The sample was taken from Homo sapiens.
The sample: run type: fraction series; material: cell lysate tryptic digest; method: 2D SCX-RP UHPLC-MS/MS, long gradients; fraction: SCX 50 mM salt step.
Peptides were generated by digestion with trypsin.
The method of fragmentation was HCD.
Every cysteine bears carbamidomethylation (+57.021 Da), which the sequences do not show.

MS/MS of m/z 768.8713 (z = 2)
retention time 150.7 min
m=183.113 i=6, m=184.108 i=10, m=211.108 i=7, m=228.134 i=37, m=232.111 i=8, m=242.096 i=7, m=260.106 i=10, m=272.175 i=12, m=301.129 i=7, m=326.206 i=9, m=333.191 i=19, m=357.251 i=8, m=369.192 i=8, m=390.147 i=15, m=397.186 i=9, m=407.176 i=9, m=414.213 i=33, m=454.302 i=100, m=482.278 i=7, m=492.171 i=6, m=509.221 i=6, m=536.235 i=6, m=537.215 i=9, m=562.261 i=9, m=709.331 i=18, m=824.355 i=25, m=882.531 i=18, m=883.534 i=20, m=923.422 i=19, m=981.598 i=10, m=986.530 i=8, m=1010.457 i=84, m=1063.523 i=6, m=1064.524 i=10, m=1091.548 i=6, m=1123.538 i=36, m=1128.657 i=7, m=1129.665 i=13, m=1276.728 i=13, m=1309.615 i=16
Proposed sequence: LNWLSVDFNN(+0.98)WK
P(correct): 0.60
Close rivals: LNWLSVDFN(+0.98)NWK (0.30)
Localization is not certain.
Organism: Homo sapiens
Peak labels, assuming the first:
m=183.113 i=6 "unassigned", m=184.108 i=10 "unassigned", m=211.108 i=7 "b2-NH3", m=228.134 i=37 "b2", m=232.111 i=8 "unassigned", m=242.096 i=7 "unassigned", m=260.106 i=10 "unassigned", m=272.175 i=12 "unassigned", m=301.129 i=7 "internal-NW", m=326.206 i=9 "unassigned", m=333.191 i=19 "y2", m=357.251 i=8 "unassigned", m=369.192 i=8 "unassigned", m=390.147 i=15 "unassigned", m=397.186 i=9 "b3-NH3", m=407.176 i=9 "unassigned", m=414.213 i=33 "b3", m=454.302 i=100 "unassigned", m=482.278 i=7 "unassigned", m=492.171 i=6 "internal-DFNN(+0.98)", m=509.221 i=6 "unassigned", m=536.235 i=6 "unassigned", m=537.215 i=9 "unassigned", m=562.261 i=9 "y4", m=709.331 i=18 "y5", m=824.355 i=25 "y6", m=882.531 i=18 "unassigned", m=883.534 i=20 "unassigned", m=923.422 i=19 "y7", m=981.598 i=10 "unassigned", m=986.530 i=8 "unassigned", m=1010.457 i=84 "y8", m=1063.523 i=6 "unassigned", m=1064.524 i=10 "unassigned", m=1091.548 i=6 "unassigned", m=1123.538 i=36 "y9", m=1128.657 i=7 "unassigned", m=1129.665 i=13 "unassigned", m=1276.728 i=13 "unassigned", m=1309.615 i=16 "y10"
Probably mixed in: QMFFVISLDPPIK, charge 2, m/z 767.92; its peaks: b2 260.106, y3 357.251, b3 407.176, y4 454.302, y8 882.531, y9 981.598, y10 1128.657